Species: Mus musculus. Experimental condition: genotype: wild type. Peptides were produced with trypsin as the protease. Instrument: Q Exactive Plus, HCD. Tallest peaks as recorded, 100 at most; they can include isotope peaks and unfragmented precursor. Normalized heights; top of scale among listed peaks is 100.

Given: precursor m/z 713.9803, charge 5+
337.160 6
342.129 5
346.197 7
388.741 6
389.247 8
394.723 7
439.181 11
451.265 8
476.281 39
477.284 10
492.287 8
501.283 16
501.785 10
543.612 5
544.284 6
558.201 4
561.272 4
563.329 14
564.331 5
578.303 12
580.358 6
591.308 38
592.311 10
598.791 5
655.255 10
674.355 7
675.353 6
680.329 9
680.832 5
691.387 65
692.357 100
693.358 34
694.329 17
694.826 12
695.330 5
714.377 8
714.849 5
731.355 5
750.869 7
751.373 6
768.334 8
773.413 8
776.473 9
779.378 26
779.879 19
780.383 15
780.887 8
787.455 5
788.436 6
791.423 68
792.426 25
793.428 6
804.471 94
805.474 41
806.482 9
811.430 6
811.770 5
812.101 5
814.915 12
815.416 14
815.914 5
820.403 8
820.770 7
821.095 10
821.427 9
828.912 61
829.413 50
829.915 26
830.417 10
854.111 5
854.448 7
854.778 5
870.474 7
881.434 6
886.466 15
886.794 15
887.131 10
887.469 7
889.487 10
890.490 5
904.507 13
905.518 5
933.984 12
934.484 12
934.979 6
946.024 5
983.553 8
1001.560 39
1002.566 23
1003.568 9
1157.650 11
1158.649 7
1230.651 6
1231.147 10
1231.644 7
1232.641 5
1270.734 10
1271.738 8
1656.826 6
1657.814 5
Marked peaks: none
Interpretation: not identified
Precursor neutral mass: 3564.865 Da